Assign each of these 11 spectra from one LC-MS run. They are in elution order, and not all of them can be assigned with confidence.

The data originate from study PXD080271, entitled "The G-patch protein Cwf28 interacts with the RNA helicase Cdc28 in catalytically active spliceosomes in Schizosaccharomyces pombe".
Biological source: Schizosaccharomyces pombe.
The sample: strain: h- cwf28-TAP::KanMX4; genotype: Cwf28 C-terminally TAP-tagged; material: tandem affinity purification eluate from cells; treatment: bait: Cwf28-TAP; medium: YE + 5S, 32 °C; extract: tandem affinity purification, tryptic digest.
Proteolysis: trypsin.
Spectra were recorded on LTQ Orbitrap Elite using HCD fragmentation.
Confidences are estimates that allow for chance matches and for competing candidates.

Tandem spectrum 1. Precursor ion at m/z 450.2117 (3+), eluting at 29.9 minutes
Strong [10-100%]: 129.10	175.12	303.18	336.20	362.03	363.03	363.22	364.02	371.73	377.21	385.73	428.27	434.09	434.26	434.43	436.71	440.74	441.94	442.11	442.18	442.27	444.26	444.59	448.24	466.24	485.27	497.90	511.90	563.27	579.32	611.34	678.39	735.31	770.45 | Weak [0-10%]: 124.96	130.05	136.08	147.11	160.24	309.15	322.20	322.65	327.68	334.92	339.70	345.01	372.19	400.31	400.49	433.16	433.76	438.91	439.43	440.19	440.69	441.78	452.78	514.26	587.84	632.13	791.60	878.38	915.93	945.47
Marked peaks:
y1: 147.11
y4: 448.24
y5: 563.27
y7: 735.31
b3: 372.19
b4: 485.27
y1-H2O: 129.10
Peptide call: KNELEGDDATEK (confidence 80%); else anything else (confidence 20%)
Neutral mass: 1347.613 Da

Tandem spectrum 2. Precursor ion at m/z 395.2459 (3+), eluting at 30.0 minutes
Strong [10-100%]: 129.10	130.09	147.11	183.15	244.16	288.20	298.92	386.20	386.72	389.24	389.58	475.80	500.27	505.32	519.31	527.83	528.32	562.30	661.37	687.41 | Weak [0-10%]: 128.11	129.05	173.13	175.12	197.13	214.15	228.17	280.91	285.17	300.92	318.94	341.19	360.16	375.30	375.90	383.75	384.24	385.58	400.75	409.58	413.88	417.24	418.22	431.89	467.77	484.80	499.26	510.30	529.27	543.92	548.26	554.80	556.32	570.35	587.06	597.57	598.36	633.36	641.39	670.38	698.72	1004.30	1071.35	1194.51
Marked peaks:
y1: 147.11
y4: 418.22
y6: 687.41
y7++: 400.75
b2: 285.17
b3: 384.24
b6++: 383.75
b8++: 475.80
b9++: 519.31
y1-H2O: 129.10
y1-NH3: 130.09
y5-H2O: 556.32
y6-NH3: 670.38
y9-H2O++: 505.32
b9-H2O++: 510.30
precursor-H2O+++: 389.24
precursor-NH3+++: 389.58
Peptide call: RQVLIRPSSK (confidence 75%); else anything else (confidence 25%)
Neutral mass: 1182.716 Da

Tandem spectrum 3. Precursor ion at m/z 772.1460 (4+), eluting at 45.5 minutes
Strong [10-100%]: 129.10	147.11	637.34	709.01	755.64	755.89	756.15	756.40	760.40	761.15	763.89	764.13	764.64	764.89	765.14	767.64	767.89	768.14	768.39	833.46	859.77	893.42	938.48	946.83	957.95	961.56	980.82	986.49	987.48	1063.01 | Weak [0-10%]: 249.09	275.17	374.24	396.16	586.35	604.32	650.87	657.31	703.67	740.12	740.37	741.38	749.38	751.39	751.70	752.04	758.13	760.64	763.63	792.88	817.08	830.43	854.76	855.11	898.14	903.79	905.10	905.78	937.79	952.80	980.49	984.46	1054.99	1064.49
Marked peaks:
y1: 147.11
y2: 275.17
y3: 374.24
y5: 604.32
y6: 741.38
y8: 984.46
y11++: 657.31
y13++: 749.38
y14++: 792.88
y16++: 893.42
y17++: 957.95
y19++: 1063.01
y19+++: 709.01
y20+++: 751.70
y22+++: 817.08
y23+++: 854.76
y24+++: 903.79
y25+++: 952.80
y26+++: 986.49
y26++++: 740.12
b5: 637.34
b7: 833.46
b8: 961.56
b10++: 586.35
b11++: 650.87
b15++: 830.43
b25+++: 937.79
b26+++: 980.49
y1-H2O: 129.10
y13-H2O++: 740.37
precursor-CH4SO++++: 756.15
precursor-H2O++++: 767.64
precursor-NH3++++: 767.89
int. TM[+15.9949]: 249.09
int. TM[+15.9949]F: 396.16
y20+++ iso1: 752.04
precursor-CH4SO++++ iso1: 756.40
precursor-NH3++++ iso1: 768.14
precursor-NH3++++ iso2: 768.39
b26+++ iso1: 980.82
Peptide call: KTM[+15.9949]FLPVKPLESNSALNSQNEHTEVQK (confidence 99%)
Molecular formula: C133H217N37O45S
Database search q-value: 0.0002
From protein: Pre-mRNA-splicing factor cwf28 (cwf28, O43031)
Organism: Schizosaccharomyces pombe
Neutral mass: 3084.555 Da

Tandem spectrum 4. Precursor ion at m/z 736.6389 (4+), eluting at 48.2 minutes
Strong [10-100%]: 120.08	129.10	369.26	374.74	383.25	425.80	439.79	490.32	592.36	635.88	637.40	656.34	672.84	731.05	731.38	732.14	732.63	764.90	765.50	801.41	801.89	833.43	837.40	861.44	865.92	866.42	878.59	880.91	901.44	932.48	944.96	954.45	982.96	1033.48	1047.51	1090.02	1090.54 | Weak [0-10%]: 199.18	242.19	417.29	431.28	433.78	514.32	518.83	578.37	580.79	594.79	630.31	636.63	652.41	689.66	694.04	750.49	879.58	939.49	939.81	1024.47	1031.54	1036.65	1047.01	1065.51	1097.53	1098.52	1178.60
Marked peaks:
y9++: 594.79
y11++: 672.84
y13++: 801.89
y14++: 837.40
y15++: 880.91
y16++: 954.45
y16+++: 636.63
y17++: 982.96
y18++: 1033.48
y19++: 1090.02
b2: 242.19
b6: 652.41
b7: 765.50
b7++: 383.25
b8: 878.59
b8++: 439.79
b9++: 490.32
b10: 1036.65
b10++: 518.83
b11++: 592.36
b12++: 635.88
y18-H2O++: 1024.47
b7-NH3++: 374.74
b8-NH3++: 431.28
precursor-H2O++++: 732.14
immonium F: 120.08
Peptide call: KLKGPQLITGFSAEEGVHYQNETIQR (confidence 90%)
Molecular formula: C130H207N37O41
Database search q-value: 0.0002
From protein: Pre-mRNA-splicing factor cwf28 (cwf28, O43031)
Organism: Schizosaccharomyces pombe
Neutral mass: 2942.526 Da

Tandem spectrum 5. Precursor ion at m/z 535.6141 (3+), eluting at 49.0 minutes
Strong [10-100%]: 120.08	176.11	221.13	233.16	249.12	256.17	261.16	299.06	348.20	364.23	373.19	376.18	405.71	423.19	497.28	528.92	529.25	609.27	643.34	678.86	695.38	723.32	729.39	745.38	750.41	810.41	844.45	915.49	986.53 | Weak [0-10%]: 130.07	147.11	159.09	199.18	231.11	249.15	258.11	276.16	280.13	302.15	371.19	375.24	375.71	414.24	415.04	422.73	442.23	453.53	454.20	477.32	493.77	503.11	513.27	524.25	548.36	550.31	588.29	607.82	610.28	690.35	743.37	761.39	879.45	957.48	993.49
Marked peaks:
y1: 147.11
y6: 745.38
y6++: 373.19
y7: 844.45
y7++: 422.73
y8: 915.49
y9: 986.53
y9++: 493.77
y10++: 550.31
y11++: 607.82
y12++: 643.34
y13++: 678.86
y14++: 729.39
b2: 249.12
b7: 690.35
b8: 761.39
b2-H2O: 231.11
b3-H2O: 302.15
b8-H2O: 743.37
a2: 221.13
int. LAA: 256.17
int. AAD: 258.11
int. AADL: 371.19
immonium F: 120.08
Peptide call: FTAADLAAVPEESRK (confidence 99%)
Molecular formula: C70H113N19O24
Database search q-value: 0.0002
From protein: Polyadenylate-binding protein, cytoplasmic and nuclear (pab1, P31209)
Organism: Schizosaccharomyces pombe
Neutral mass: 1603.820 Da

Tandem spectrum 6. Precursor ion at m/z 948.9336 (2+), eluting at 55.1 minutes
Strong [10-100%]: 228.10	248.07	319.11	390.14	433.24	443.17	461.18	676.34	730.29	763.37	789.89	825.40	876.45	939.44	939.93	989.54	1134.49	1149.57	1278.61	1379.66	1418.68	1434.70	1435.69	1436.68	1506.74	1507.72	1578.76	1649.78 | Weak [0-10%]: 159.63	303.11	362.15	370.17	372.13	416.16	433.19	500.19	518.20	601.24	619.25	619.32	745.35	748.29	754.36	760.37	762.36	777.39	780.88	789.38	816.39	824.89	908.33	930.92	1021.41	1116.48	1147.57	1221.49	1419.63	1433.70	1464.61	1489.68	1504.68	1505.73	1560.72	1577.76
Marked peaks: nothing assigned
Peptide call: unidentified
Neutral mass: 1895.853 Da

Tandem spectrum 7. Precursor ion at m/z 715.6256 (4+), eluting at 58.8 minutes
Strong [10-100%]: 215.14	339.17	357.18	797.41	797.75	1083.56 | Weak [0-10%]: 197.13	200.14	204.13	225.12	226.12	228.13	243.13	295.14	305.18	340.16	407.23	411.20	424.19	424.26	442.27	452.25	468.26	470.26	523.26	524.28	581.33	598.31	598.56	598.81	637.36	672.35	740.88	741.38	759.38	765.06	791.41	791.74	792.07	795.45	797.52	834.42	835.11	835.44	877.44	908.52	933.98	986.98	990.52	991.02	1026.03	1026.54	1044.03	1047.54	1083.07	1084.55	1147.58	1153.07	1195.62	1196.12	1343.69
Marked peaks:
y2: 204.13
y3: 305.18
y5: 581.33
y12: 1343.69
y12++: 672.35
y13++: 740.88
y15++: 877.44
y16++: 933.98
y17++: 990.52
y18++: 1026.03
y19++: 1083.07
y20+++: 765.06
y21++: 1195.62
y21+++: 797.41
y22+++: 835.11
b2: 243.13
b3: 357.18
b4: 470.26
b2-H2O: 225.12
b3-H2O: 339.17
b4-H2O: 452.25
b7-H2O: 791.41
a2: 215.14
a4: 442.27
int. IN-CO: 200.14
int. PQ: 226.12
int. IN: 228.13
int. PQNA: 411.20
int. PQNALI: 637.36
y21+++ iso1: 797.75
y22+++ iso1: 835.44
y17++ iso1: 991.02
y18++ iso1: 1026.54
y19++ iso1: 1083.56
y21++ iso1: 1196.12
Peptide call: EINIPQNALISWHPEHANTLYITGK (confidence 99%)
Molecular formula: C130H199N35O38
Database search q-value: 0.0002
From protein: Elongator complex protein 1 (elp1, O59704)
Organism: Schizosaccharomyces pombe
Neutral mass: 2858.473 Da

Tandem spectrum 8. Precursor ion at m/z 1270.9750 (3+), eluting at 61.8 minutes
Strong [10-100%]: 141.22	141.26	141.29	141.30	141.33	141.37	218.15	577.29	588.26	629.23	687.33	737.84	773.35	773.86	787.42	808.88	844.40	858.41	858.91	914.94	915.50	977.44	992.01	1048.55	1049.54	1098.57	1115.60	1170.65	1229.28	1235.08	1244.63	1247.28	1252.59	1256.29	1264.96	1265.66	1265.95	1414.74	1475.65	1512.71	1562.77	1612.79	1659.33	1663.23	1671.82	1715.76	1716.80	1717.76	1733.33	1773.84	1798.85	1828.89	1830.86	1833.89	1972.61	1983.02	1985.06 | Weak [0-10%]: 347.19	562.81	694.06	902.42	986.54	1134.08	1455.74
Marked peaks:
y2: 218.15
y3: 347.19
y5: 577.29
y7: 787.42
y9: 986.54
y10: 1115.60
y11: 1244.63
y13: 1414.74
y15: 1671.82
y18: 1983.02
y18++: 992.01
y19++: 1048.55
y30++: 1562.77
b6: 588.26
b7: 687.33
b10: 902.42
b15++: 737.84
b16++: 773.35
b17++: 808.88
b18++: 858.41
b19: 1828.89
b19++: 914.94
y10-NH3: 1098.57
b33-H2O++: 1659.33
precursor-H2O+++: 1264.96
b16++ iso1: 773.86
b18++ iso1: 858.91
Peptide call: KGDATDVSGAEQTDVAAVLPITQEAVEEAKPITEEAK (confidence 90%)
Molecular formula: C162H268N42O63
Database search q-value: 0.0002
From protein: Large ribosomal subunit protein eL13 (rpl13, O74175)
Organism: Schizosaccharomyces pombe
Neutral mass: 3809.903 Da

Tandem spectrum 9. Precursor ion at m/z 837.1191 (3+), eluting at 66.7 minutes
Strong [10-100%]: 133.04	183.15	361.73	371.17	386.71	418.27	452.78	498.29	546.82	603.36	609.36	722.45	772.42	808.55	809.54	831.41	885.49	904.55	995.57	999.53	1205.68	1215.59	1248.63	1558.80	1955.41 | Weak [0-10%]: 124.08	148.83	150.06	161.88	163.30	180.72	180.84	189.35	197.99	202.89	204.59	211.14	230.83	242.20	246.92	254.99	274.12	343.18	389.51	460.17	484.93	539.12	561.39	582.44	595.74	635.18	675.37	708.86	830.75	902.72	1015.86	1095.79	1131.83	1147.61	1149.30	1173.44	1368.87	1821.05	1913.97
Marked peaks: nothing assigned
Peptide call: none found
Neutral mass: 2508.335 Da

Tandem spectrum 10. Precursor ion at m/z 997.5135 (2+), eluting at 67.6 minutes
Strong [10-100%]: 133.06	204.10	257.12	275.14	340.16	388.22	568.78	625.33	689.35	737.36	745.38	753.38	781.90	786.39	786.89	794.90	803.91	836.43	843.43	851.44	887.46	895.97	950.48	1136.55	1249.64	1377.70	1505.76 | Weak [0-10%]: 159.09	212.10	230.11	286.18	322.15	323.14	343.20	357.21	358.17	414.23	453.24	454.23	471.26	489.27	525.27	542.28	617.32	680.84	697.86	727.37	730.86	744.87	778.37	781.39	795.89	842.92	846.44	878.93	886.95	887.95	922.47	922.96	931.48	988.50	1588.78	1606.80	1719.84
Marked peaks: nothing assigned
Peptide call: unidentified
Neutral mass: 1993.012 Da

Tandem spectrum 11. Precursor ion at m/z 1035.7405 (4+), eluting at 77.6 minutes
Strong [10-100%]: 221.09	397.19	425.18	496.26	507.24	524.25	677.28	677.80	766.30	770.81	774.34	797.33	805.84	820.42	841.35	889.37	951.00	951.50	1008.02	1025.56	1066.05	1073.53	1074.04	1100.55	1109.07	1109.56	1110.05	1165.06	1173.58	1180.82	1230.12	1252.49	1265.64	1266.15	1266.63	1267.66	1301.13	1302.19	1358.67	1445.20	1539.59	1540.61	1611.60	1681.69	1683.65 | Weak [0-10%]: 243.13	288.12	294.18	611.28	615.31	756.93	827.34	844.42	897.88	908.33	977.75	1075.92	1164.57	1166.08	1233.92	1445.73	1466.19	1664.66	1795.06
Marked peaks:
y2: 294.18
y5: 615.31
y9: 1025.56
y16++: 951.00
y17++: 1008.02
y18++: 1073.53
y19++: 1109.07
y20++: 1173.58
y21++: 1230.12
y21+++: 820.42
y22++: 1265.64
y24++: 1358.67
b2: 221.09
b4: 425.18
b5: 524.25
b6: 611.28
b7: 774.34
b8: 889.37
b16: 1681.69
y19-NH3++: 1100.55
y20-H2O++: 1164.57
y20-NH3++: 1165.06
a4: 397.19
int. IE: 243.13
int. TAD: 288.12
y16++ iso1: 951.50
y18++ iso1: 1074.04
y19++ iso1: 1109.56
Peptide call: GYGFVSYDSFETADAAIEAMNNQFLMNKPITVSYAFK (confidence 90%)
Molecular formula: C189H275N43O58S2
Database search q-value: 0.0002
From protein: Spliceosome-associated protein 49 (sap49, O14102)
Organism: Schizosaccharomyces pombe
Neutral mass: 4138.933 Da